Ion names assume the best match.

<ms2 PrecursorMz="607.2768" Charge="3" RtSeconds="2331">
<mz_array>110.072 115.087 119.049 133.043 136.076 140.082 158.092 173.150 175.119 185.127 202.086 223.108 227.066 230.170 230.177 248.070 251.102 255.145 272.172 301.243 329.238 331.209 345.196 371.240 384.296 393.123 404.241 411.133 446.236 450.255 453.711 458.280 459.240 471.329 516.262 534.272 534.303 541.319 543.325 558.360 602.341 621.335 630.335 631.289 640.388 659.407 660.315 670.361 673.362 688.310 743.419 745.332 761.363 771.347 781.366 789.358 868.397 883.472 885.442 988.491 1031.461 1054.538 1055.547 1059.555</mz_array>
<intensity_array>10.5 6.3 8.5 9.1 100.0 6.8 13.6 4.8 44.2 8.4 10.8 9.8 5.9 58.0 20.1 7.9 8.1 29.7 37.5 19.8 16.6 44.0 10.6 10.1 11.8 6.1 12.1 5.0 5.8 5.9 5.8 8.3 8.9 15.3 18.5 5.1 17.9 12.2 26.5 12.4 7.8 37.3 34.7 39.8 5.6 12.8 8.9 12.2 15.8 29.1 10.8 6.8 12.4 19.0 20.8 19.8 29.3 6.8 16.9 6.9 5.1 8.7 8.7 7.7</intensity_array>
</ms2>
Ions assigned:
m/z 133.043: immonium C(cam)
m/z 136.076: immonium Y
m/z 158.092: y1-NH3+
m/z 175.119: y1+
m/z 223.108: int YS-CO
m/z 230.170: whole tag
m/z 248.070: int SC[Carbamidomethyl]
m/z 251.102: int YS
m/z 255.145: y2-NH3+
m/z 272.172: y2+
m/z 345.196: b1+
m/z 371.240: y3+
m/z 393.123: int YSC[Carbamidomethyl]-H2O
m/z 411.133: int YSC[Carbamidomethyl]
m/z 459.240: b2+
m/z 516.262: b3+
m/z 534.303: y4+
m/z 621.335: y5+
m/z 631.289: b4+
m/z 660.315: a5+
m/z 688.310: b5+
m/z 761.363: a6+
m/z 771.347: b6-H2O+
m/z 781.366: y6+
m/z 789.358: b6+
m/z 868.397: y7+
m/z 1031.461: y8+
Match: [TMT6plex]-DNGN[Deamidated]GTYSC[Carbamidomethyl]SYVPR, probability 99%
Modified residues: a TMT 6/10/11-plex tag on the N-terminus, deamidation on N4 and carbamidomethylation on C9; Elemental formula: C73[13C]4H115N20[15N]O28S; Share of listed intensity explained: 58%; Backbone bonds with an ion: 13 of 13; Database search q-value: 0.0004; Organism: Homo sapiens; Order not shown by the fragments: none

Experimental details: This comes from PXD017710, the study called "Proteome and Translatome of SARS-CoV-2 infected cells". Sampled organism(s): Homo sapiens. Recorded for this sample: run type: fraction series; material: cells; fraction: 2. Proteins were cut into peptides with trypsin. Instrument = Q Exactive HF; fragmentation = HCD.